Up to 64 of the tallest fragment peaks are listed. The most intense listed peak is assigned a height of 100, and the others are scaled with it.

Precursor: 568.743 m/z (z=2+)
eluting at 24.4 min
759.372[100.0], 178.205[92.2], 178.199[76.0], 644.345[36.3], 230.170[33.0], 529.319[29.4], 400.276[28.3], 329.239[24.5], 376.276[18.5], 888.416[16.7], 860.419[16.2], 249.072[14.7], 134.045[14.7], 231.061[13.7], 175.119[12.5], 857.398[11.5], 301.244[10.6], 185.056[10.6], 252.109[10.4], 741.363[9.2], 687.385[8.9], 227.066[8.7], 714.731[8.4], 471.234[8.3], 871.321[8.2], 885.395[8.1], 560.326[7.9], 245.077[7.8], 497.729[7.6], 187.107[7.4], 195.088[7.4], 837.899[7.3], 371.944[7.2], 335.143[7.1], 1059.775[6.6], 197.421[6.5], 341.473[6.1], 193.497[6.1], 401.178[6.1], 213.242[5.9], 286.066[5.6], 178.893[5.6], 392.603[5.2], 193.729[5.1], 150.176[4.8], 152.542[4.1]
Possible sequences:
- [TMT6plex]-VAEDDEDD	0.99
Mods: a TMT 6/10/11-plex tag on the N-terminus; Monoisotopic mass: 1135.4720 Da; Share of listed intensity explained: 46%; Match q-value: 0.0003; Measured neutral mass: 1135.471 Da
Fragment annotation:
759.372[100.0] b5, 178.205[92.2] unassigned, 178.199[76.0] unassigned, 644.345[36.3] b4, 230.170[33.0] cleaved tag, 529.319[29.4] b3, 400.276[28.3] b2, 329.239[24.5] b1, 376.276[18.5] unassigned, 888.416[16.7] b6, 860.419[16.2] a6, 249.072[14.7] y2, 134.045[14.7] y1, 231.061[13.7] y2-H2O, 175.119[12.5] unassigned, 857.398[11.5] unassigned, 301.244[10.6] a1, 185.056[10.6] unassigned, 252.109[10.4] unassigned, 741.363[9.2] b5-H2O, 687.385[8.9] unassigned, 227.066[8.7] unassigned, 714.731[8.4] unassigned, 471.234[8.3] unassigned, 871.321[8.2] unassigned, 885.395[8.1] unassigned, 560.326[7.9] unassigned, 245.077[7.8] unassigned, 497.729[7.6] unassigned, 187.107[7.4] unassigned, 195.088[7.4] unassigned, 837.899[7.3] unassigned, 371.944[7.2] unassigned, 335.143[7.1] unassigned, 1059.775[6.6] unassigned, 197.421[6.5] unassigned, 341.473[6.1] unassigned, 193.497[6.1] unassigned, 401.178[6.1] unassigned, 213.242[5.9] unassigned, 286.066[5.6] unassigned, 178.893[5.6] unassigned, 392.603[5.2] unassigned, 193.729[5.1] unassigned, 150.176[4.8] unassigned, 152.542[4.1] unassigned

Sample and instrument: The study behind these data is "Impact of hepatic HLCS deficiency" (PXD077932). Sample from Mus musculus. Study of how liver-specific loss of the biotin ligase Hlcs, which removes all biotin-dependent carboxylation, changes the liver proteome. Livers of 24 h fasted Hlcs floxed mice injected with eGFP (control) or iCre virus were pooled in one TMT 10-plex set and fractionated into 24 fractions. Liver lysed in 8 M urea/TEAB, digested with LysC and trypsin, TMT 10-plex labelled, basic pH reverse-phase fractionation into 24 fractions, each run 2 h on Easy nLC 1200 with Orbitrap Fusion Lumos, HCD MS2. Conditions of this sample: run type: fraction series; material: liver; genotype: Hlcs floxed; time: 24 h fasted; tmt mix: eGFP-injected control and iCre-injected Hlcs liver knockout; fraction: 10. Proteins were subjected to digestion with trypsin. The spectra come from Orbitrap Fusion Lumos, and fragmentation was by HCD.